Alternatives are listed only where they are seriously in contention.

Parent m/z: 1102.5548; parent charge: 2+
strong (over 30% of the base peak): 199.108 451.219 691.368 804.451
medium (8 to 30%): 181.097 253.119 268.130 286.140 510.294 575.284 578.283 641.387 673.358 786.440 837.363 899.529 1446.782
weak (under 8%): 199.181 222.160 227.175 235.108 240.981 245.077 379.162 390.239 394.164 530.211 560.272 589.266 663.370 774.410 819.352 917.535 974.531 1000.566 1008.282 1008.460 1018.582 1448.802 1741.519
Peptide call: LLYETALLTSGFSLDEPTSF, very likely
Calculated monoisotopic mass: 2203.0936 Da; Matched intensity: 73%; Bonds covered: 8 of 19; Taxon: Saccharomyces cerevisiae; Observed mass: 2203.095 Da
Labelled peaks:
181.097 int. PT-H2O
199.108 int. PT
199.181 a2
227.175 b2
235.108 y2-H2O
245.077 int. DE
253.119 y2
268.130 int. PTS-H2O
286.140 int. PTS
379.162 int. SGFS
390.239 b3
394.164 int. YET
451.219 y4
663.370 a6
673.358 b6-H2O
691.368 b6
786.440 b7-H2O
804.451 b7
899.529 b8-H2O
917.535 b8
1000.566 b9-H2O
1018.582 b9

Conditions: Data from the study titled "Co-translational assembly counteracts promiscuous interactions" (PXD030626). Sampled organism(s): Saccharomyces cerevisiae. The sample: material: affinity pull-down eluate. The enzyme used for digestion was trypsin. The measurements were made on Orbitrap Fusion Lumos. The software merged each recognised isotope cluster into one peak at charge 1.